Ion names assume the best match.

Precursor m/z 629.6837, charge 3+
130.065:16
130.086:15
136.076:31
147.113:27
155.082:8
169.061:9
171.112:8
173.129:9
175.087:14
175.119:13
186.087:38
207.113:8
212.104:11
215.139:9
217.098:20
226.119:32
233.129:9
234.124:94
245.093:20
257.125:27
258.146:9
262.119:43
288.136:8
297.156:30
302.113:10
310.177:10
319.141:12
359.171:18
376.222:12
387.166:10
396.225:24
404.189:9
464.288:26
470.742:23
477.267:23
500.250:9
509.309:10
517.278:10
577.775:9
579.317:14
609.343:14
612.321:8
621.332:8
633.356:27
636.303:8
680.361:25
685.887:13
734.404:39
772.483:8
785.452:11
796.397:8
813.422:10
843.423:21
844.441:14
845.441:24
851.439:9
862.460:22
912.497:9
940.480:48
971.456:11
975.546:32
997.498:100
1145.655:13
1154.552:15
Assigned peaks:
| m/z | ion |
|---|---|
| 734.404 | y7 |
| 186.087 | b2 |
| 975.546 | y9 |
| 297.156 | int. PQA |
| 257.125 | b3 |
| 633.356 | y6 |
| 147.113 | y1 |
| 845.441 | y8-NH3 |
| 396.225 | int. PQAV |
| 477.267 | y4 |
| 862.460 | y8 |
| 130.086 | y1-NH3 |
| 1145.655 | y11 |
| 685.887 | y13++ |
| 376.222 | y3 |
| 509.309 | int. PQAVI |
| 517.278 | b5 |
| 387.166 | b4-NH3 |
| 813.422 | b8 |
| 258.146 | y2-NH3 |
| 500.250 | b5-NH3 |
| 404.189 | b4 |
| 912.497 | b9 |
| 169.061 | b2-NH3 |
| 796.397 | b8-NH3 |
Best hit: ANAFLPQAVIQTGVTTQK (99%)
Elemental formula: C84H139N23O26
Intensity explained: 37%
Cleavages seen: 13 of 17
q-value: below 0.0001
Observed mass: 1886.029 Da
Residues whose order the peaks leave open: A1-N2, P6-Q7, G13-V14, T16-Q17
Further peaks fit a co-eluting peptide: NFGPYTDGFIK (2+), giving b2 262.119, b3 319.141, y4 464.288, y5 579.317, y6 680.361, y7 843.423, y8 940.480, y9 997.498

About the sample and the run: Sample origin: Maribacter sp. MAR_2009_72. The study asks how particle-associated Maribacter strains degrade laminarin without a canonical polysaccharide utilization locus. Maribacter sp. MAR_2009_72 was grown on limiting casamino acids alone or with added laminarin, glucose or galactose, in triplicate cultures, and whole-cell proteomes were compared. Cells pelleted, bead-beating lysis, short SDS-PAGE run, in-gel trypsin digestion, C18 desalting; EASY-nLC 1200 with self-packed C18 column, 85 min gradient, Q Exactive HF data-dependent top 15 acquisition, label-free quantification. Recorded for this sample: strain: MAR_2009_72 (DSM 29384); material: cells; medium: HaHa_100V with 0.3 g/L casamino acids; treatment: galactose; dose: 2 g/L; time: harvest at OD600 0.25. Proteins were subjected to digestion with trypsin. Spectra were recorded on Q Exactive HF using HCD fragmentation.